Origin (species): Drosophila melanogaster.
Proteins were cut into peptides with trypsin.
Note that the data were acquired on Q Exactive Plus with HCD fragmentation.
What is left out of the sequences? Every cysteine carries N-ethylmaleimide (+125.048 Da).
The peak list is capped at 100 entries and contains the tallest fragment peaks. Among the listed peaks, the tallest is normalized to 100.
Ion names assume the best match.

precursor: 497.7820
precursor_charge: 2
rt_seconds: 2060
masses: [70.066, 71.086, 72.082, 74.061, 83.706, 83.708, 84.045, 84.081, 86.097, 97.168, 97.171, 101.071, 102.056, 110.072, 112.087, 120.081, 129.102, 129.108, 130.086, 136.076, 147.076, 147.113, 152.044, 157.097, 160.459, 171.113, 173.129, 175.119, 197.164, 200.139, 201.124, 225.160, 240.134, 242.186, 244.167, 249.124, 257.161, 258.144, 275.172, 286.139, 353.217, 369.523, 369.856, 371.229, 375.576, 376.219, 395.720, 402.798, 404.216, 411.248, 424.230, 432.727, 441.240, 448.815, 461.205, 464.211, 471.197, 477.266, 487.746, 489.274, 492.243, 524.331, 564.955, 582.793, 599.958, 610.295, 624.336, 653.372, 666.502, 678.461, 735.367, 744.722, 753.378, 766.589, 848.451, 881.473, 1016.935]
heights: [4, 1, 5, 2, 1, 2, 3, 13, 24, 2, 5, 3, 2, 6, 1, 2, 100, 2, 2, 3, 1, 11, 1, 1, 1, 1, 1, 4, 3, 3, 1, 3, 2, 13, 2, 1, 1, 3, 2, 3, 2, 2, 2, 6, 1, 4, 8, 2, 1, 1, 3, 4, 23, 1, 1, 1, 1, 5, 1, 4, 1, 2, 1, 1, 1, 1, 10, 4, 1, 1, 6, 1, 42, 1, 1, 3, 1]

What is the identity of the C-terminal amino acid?
K = lysine.

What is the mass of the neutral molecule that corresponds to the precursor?
Neutral mass: 993.549 Da; formula: (m/z − 1.00728) × 2.

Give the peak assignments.
129.102 y1-18; 753.378 y6; 86.097 imm. L/I; 441.240 y7^2; 242.186 b2; 84.081 imm. K-17; 147.113 y1; 624.336 y5; 735.367 y6-18; 371.229 b3; 477.266 y4; 432.727 y7-17^2; 376.219 y3; 489.274 prec-17^2; 258.144 y2-17; 225.160 b2-17; 84.045 imm. E-18; 881.473 y7; 101.071 imm. Q; 74.061 imm. T; 130.086 y1-17; 275.172 y2; 120.081 imm. F; 353.217 b3-18; 102.056 imm. E; 257.161 y2-18; 848.451 b7; 249.124 int FT

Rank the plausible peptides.
LKEFTTQK [secure]

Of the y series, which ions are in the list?
y1, y2, y3, y4, y5, y6 and y7.

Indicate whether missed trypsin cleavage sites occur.
No cut occurred after K2, so the count is 1.